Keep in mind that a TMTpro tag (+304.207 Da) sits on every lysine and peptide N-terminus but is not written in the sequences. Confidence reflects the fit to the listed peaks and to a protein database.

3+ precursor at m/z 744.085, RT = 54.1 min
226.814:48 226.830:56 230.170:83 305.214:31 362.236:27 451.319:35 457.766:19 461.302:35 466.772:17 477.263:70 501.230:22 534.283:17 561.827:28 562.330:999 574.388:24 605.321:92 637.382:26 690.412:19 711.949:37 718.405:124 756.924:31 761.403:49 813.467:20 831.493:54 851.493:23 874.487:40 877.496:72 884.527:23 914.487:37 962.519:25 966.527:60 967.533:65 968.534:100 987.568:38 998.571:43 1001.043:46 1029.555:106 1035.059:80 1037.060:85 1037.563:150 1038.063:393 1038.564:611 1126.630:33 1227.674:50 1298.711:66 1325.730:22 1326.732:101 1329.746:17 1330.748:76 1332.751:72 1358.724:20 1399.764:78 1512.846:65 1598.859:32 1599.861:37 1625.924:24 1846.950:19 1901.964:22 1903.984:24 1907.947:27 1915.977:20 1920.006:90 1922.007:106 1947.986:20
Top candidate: GDGAILTATQNGYGKR
Reliability: 99%
Not ruled out: -
PTMs: only the fixed ones; Cleavages seen: 11 of 15; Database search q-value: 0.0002; Neutral mass: 2229.233 Da; Residues whose order the peaks leave open: G12-R16
Identified fragments: whole tag at 305.214, b(1) at 362.236, b(2) at 477.263, b(3) at 534.283, b(4) at 605.321, a(5) at 690.412, b(5) at 718.405, y(11)++ at 756.924, y(12)++ at 813.467, b(6) at 831.493, y(14)++ at 877.496, y(5) at 884.527, y(6) at 998.571, y(7) at 1126.630, y(8) at 1227.674, y(9) at 1298.711, y(10) at 1399.764, y(11) at 1512.846, y(12) at 1625.924

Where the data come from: Enzymatic digestion was performed using trypsin. Mass spectrometer: Orbitrap Fusion Lumos.